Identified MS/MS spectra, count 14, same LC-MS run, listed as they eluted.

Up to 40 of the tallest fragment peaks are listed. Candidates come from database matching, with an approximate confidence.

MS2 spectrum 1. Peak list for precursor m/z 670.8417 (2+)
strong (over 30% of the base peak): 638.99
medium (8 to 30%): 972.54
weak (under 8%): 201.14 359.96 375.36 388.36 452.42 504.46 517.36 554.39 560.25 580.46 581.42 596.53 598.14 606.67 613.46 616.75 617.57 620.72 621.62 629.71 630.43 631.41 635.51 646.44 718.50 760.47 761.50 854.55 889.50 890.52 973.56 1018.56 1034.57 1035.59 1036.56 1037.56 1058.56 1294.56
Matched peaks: 889.50 (y(8)), 631.41 (y(6)), 760.47 (y(7)), 890.52 (y(8) iso1), 560.25 (y(5)), 452.42 (b(1)), 761.50 (y(7) iso1)
Peptide matches:
1. (+304.21)-M(+15.99)EEANLASR (fairly confident)
Error: -1.5 ppm
Explained intensity: 10%
Source protein: Splicing factor, arginine/serine-rich 19 (Scaf1, Q63624)

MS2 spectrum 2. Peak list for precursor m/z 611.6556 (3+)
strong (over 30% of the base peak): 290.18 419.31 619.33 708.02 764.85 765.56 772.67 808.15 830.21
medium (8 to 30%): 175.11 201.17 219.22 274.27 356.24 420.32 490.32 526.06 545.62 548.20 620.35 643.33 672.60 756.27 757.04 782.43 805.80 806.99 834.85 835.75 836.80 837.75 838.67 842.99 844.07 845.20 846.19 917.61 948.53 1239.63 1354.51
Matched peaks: 830.21 (b(9)++), 772.67 (b(8)++), 708.02 (y(9)++ or b(7)++), 419.31 (b(1) or y(3)), 290.18 (y(2)), 619.33 (y(5) or b(3)), 490.32 (b(2)), 782.43 (y(6)), 175.11 (y(1)), 643.33 (b(6)++), 548.20 (y(4)), 672.60 (y(8)++)
Peptide matches:
1. (+304.21)-NAEK(+304.21)YAEEDR (confident)
Error: -4.1 ppm
Explained intensity: 39%
Source protein: Stress-70 protein, mitochondrial (Hspa9, P48721)

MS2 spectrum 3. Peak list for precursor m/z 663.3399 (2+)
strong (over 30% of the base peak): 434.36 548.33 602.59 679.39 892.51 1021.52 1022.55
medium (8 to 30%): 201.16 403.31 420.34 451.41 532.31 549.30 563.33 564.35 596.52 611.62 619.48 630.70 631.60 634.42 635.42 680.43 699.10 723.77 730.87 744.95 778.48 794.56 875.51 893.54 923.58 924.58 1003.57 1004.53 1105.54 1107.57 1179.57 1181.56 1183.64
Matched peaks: 892.51 (y(7)), 548.33 (b(2)), 434.36 (b(1)), 679.39 (y(5)), 403.31 (y(3)), 923.58 (b(5)), 778.48 (y(6)), 893.54 (y(7) iso1), 619.48 (a(3)), 794.56 (b(4)), 532.31 (y(4)), 875.51 (y(7)-NH3), 549.30 (b(2) iso1), 680.43 (y(5) iso1), 924.58 (b(5) iso1)
Peptide matches:
1. (+304.21)-ENVFENNR (confident)
Error: -1.9 ppm
Explained intensity: 44%
Source protein: MICAL-like protein 1 (Micall1, D3ZQL6)

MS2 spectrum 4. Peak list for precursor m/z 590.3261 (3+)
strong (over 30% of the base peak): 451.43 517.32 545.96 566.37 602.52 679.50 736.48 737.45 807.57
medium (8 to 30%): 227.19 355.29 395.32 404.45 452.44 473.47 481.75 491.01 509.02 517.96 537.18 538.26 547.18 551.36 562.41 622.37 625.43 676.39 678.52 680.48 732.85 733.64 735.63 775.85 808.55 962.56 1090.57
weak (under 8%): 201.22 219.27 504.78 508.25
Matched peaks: 736.48 (b(4)), 602.52 (b(8)++), 566.37 (y(2)), 451.43 (y(1)), 679.50 (y(3)), 737.45 (b(4) iso1), 517.32 (y(6)++), 545.96 (b(7)++), 807.57 (y(4)), 404.45 (y(4)++ or b(1)), 481.75 (b(6)++), 962.56 (b(6)), 680.48 (y(3) iso1), 551.36 (b(2)), 452.44 (y(1) iso1), 808.55 (y(4) iso1), 1090.57 (b(7)), 622.37 (b(3)), 508.25 (y(6)-H2O++)
Peptide matches:
1. (+304.21)-VM(+15.99)ANPEQIDK(+304.21) (confident)
Error: -4.8 ppm
Explained intensity: 67%

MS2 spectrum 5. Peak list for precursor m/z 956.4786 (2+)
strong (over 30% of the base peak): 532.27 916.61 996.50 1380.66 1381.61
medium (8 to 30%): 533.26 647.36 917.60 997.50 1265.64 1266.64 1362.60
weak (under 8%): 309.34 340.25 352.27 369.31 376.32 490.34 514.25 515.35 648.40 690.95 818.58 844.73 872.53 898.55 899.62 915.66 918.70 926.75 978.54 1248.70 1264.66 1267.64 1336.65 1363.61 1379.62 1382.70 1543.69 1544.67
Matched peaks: 532.27 (y(4)), 1380.66 (y(12)), 916.61 (b(6)), 1381.61 (y(12) iso1), 996.50 (y(8)), 1265.64 (b(9)), 533.26 (y(4) iso1), 917.60 (b(6) iso1), 647.36 (y(5)), 997.50 (y(8) iso1), 1266.64 (b(9) iso1), 1362.60 (y(12)-H2O or b(10)-H2O), 1543.69 (b(11)), 648.40 (y(5) iso1), 352.27 (y(3)-NH3), 369.31 (y(3)), 1544.67 (b(11) iso1), 978.54 (y(8)-H2O), 899.62 (b(6)-NH3), 1248.70 (b(9)-NH3), 376.32 (b(1)), 898.55 (b(6)-H2O)
Peptide matches:
1. (+304.21)-ARPATDSFDDYPPR (fairly confident)
Error: -0.2 ppm
Explained intensity: 89%
Source protein: Eukaryotic translation initiation factor 4B (Eif4b, Q5RKG9)

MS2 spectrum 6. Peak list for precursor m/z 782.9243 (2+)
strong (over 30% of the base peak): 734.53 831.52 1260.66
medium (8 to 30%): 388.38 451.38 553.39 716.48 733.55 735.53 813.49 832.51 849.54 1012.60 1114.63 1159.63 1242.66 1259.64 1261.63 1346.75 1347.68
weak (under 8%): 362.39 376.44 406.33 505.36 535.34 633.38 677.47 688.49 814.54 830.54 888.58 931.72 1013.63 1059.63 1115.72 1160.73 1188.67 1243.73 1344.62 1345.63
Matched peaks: 734.53 (y(4)), 831.52 (b(4)), 735.53 (y(4) iso1), 451.38 (y(1)), 716.48 (b(3)), 1159.63 (y(7)), 813.49 (b(4)-H2O), 849.54 (y(5)), 1012.60 (y(6)), 1114.63 (b(7)), 553.39 (b(2)), 888.58 (b(5)), 406.33 (b(1)), 1160.73 (y(7) iso1), 677.47 (y(3)), 535.34 (b(2)-H2O), 1013.63 (y(6) iso1), 1115.72 (b(7) iso1), 688.49 (a(3)), 814.54 (b(4)-H2O iso1)
Peptide matches:
1. (+304.21)-TFYDGPEK(+304.21) (confident)
Error: -3.4 ppm
Explained intensity: 62%
Source protein: NADH dehydrogenase [ubiquinone] 1 beta subcomplex subunit 5, mitochondrial (Ndufb5, D4A565)

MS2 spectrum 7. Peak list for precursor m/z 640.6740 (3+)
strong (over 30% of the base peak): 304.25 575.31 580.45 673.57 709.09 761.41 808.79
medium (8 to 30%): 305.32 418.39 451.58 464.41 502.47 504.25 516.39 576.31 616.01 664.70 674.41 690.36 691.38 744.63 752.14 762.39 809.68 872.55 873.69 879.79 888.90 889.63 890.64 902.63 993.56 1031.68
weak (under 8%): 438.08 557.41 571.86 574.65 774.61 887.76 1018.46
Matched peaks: 673.57 (b(9)++), 575.31 (y(5)), 808.79 (b(12)++), 580.45 (b(7)++), 304.25 (y(2)), 709.09 (b(10)++), 761.41 (y(7)), 690.36 (y(6)), 516.39 (b(6)++), 744.63 (b(11)++), 576.31 (y(5) iso1), 616.01 (b(8)++), 873.69 (b(13)++), 691.38 (y(6) iso1), 902.63 (b(5)), 418.39 (b(1)), 1031.68 (b(6)), 752.14 (y(13)++), 762.39 (y(7) iso1), 504.25 (y(4)), 774.61 (b(4)), 574.65 (b(2)), 1018.46 (y(9))
Peptide matches:
1. (+304.21)-IRSLQEQADAAEER (confident)
Error: -0.7 ppm
Explained intensity: 73%

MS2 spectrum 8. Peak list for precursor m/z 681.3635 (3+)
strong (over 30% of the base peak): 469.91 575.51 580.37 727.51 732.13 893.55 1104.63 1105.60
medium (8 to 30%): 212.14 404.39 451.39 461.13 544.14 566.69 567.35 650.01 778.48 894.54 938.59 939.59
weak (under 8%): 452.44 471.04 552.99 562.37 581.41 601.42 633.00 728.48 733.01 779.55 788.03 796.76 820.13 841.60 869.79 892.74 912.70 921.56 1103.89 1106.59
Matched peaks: 469.91 (y(5)++), 893.55 (b(5)), 575.51 (y(7)++), 1104.63 (b(7)), 732.13 (b(10)++), 580.37 (y(2)), 727.51 (y(3)), 1105.60 (b(7) iso1), 451.39 (y(1)), 938.59 (y(5)), 894.54 (b(5) iso1), 778.48 (b(4)), 404.39 (b(1)), 566.69 (y(7)-H2O++ or y(7)-NH3++), 544.14 (b(7)-H2O++), 939.59 (y(5) iso1), 921.56 (y(5)-NH3), 601.42 (b(8)++), 581.41 (y(2) iso1), 728.48 (y(3) iso1), 633.00 (y(8)++), 841.60 (y(4)), 562.37 (y(2)-H2O), 552.99 (b(7)++), 452.44 (y(1) iso1), 779.55 (b(4) iso1), 820.13 (y(11)++)
Peptide matches:
1. (+304.21)-VTC(+57.02)IDPNPNFEK(+304.21) (confident)
Error: -3.8 ppm
Explained intensity: 87%
Source protein: Thiol methyltransferase 1A (Tmt1a, Q3KRE2)

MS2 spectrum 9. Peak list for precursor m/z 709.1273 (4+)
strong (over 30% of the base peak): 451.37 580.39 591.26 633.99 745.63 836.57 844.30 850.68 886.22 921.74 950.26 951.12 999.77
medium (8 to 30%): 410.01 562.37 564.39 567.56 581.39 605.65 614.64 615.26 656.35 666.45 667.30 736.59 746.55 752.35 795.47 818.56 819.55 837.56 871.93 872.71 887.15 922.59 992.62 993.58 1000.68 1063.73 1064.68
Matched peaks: 950.26 (b(16)++), 886.22 (b(14)++), 921.74 (b(15)++), 745.63 (b(11)++), 836.57 (y(4)), 580.39 (y(2)), 451.37 (y(1)), 999.77 (b(17)++), 850.68 (b(13)++), 1063.73 (y(7) or b(18)++), 736.59 (b(11)-H2O++), 837.56 (y(4) iso1), 992.62 (y(6)), 581.39 (y(2) iso1), 562.37 (y(2)-H2O), 564.39 (b(8)++), 993.58 (y(6) iso1), 818.56 (y(4)-H2O), 656.35 (b(10)-H2O++)
Peptide matches:
1. (+304.21)-VSGDHVDLTTC(+57.02)PLAAGVQQEK(+304.21) (confident)
Error: -3.5 ppm
Explained intensity: 60%
Source protein: Cystatin E/M (Cst6, A6HZ42)

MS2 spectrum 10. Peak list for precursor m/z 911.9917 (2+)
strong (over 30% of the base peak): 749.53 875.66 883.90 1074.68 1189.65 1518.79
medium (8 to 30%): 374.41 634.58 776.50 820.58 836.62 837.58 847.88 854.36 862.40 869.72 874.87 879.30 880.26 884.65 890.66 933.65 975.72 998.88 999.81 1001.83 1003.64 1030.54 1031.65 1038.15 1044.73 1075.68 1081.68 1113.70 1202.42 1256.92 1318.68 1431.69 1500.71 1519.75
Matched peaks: 1074.68 (y(10)), 749.53 (b(4)), 1189.65 (y(11)), 1318.68 (y(12)), 1431.69 (y(13)), 820.58 (b(5)), 634.58 (b(3)), 1003.64 (y(9)), 1075.68 (y(10) iso1), 933.65 (b(6)), 776.50 (y(7)), 890.66 (y(8)), 1030.54 (b(7)-NH3)
Peptide matches:
1. (+304.21)-SLEDALNQTATVTR (confident)
Error: -2.8 ppm
Explained intensity: 43%
Source protein: MICOS complex subunit Mic60 (Immt, Q3KR86)

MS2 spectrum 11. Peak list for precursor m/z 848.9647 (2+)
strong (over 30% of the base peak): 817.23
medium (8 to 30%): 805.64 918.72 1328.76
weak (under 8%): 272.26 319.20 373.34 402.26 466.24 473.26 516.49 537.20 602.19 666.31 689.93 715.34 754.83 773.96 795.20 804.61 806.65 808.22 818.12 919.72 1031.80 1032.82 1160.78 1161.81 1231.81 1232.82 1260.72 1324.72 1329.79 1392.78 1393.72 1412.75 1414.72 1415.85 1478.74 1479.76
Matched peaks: 805.64 (y(4)), 918.72 (y(5)), 1031.80 (y(6)), 1160.78 (y(7)), 373.34 (y(3)), 466.24 (b(3)), 806.65 (y(4) iso1), 1231.81 (y(8)), 689.93 (y(9)++), 919.72 (y(5) iso1), 537.20 (b(4)), 516.49 (y(6)++), 666.31 (b(5)), 754.83 (y(10)++), 319.20 (b(2)), 1032.82 (y(6) iso1), 1161.81 (y(7) iso1), 272.26 (y(2)), 1324.72 (b(8)), 1232.82 (y(8) iso1)
Peptide matches:
1. (+42.01)-M(+15.99)EFAELIK(+304.21)TPR (confident)
Error: -1.4 ppm
Explained intensity: 32%
Source protein: Myotubularin-related protein 9 (Mtmr9, A6K6G4)

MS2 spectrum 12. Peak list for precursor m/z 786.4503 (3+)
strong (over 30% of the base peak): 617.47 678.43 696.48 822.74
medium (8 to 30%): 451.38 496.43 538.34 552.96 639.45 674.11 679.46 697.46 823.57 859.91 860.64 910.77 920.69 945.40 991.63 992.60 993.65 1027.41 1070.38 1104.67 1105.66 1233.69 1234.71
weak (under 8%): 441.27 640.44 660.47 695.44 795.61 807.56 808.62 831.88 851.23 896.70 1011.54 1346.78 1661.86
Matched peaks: 696.48 (y(4)), 822.74 (b(13)-H2O++), 678.43 (y(4)-H2O), 617.47 (b(9)++), 538.34 (y(2)), 639.45 (y(3)), 1104.67 (b(8)), 991.63 (b(7)), 451.38 (y(1)), 697.46 (y(4) iso1), 1233.69 (b(9)), 674.11 (b(10)++), 910.77 (b(15)++), 552.96 (b(8)++), 859.91 (b(14)++), 920.69 (b(6)), 1105.66 (b(8) iso1), 496.43 (b(7)++), 992.60 (b(7) iso1), 1234.71 (b(9) iso1), 807.56 (b(5)), 795.61 (y(5)), 640.44 (y(3) iso1), 1661.86 (b(13)), 896.70 (y(6)), 1011.54 (y(7)), 851.23 (b(14)-H2O++), 1346.78 (b(10))
Peptide matches:
1. (+304.21)-SLSSQLALELDTVGTSK(+304.21) (confident)
Error: -0.9 ppm
Explained intensity: 83%
Source protein: Protein SON (Son, F1MAQ7)

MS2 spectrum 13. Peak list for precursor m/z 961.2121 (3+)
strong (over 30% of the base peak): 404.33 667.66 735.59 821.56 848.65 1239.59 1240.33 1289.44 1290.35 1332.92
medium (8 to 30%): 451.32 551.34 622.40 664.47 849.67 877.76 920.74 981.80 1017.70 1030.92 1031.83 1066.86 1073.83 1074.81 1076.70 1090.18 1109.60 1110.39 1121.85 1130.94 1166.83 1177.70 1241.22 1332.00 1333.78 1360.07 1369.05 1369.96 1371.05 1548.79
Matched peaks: 404.33 (b(1)), 848.65 (b(5)), 735.59 (b(4)), 1239.59 (y(21)++), 667.66 (y(11)++), 821.56 (y(6)), 551.34 (b(2)), 664.47 (b(3)), 920.74 (y(7)), 622.40 (y(4)), 1066.86 (b(17)++), 849.67 (b(5) iso1), 1017.70 (y(17)++), 1130.94 (b(18)++), 981.80 (b(15)++), 1109.60 (y(19)++), 451.32 (y(1)), 1177.70 (y(10)), 1076.70 (b(7)), 1548.79 (b(11)), 1121.85 (b(18)-H2O++)
Peptide matches:
1. (+304.21)-VFLALVEEVEDRGTVVAQGGGK(+304.21) (confident)
Error: -0.9 ppm
Explained intensity: 48%
Source protein: Protein unc-45 homolog A (Unc45a, Q32PZ3)

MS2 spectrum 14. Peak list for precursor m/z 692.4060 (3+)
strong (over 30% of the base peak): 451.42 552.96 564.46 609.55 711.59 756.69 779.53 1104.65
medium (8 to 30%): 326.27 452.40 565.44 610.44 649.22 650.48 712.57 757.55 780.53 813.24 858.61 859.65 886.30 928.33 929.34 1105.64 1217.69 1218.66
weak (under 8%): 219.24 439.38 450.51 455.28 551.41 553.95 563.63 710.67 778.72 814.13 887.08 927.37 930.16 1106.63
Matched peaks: 609.55 (b(8)++), 451.42 (y(1)), 564.46 (y(2)), 711.59 (y(3)), 756.69 (b(10)++), 552.96 (b(7)++), 779.53 (b(4)), 1104.65 (b(7)), 858.61 (y(4)), 1217.69 (b(8)), 712.57 (y(3) iso1), 813.24 (b(11)++), 1105.64 (b(7) iso1), 565.44 (y(2) iso1), 650.48 (b(3)), 1218.66 (b(8) iso1), 780.53 (b(4) iso1), 859.65 (y(4) iso1), 649.22 (y(8)++), 551.41 (b(2))
Peptide matches:
1. (+304.21)-M(+15.99)VVEPLDLFFLK(+304.21) (confident)
Error: -1.7 ppm
Explained intensity: 78%

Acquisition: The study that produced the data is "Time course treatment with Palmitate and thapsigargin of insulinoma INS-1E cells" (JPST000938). Origin (species): Rattus rattus. Protease for the digest: trypsin. Mass spectrometer LTQ Orbitrap Velos, fragmentation CID. Expect fragment mass errors of up to 0.5 m/z.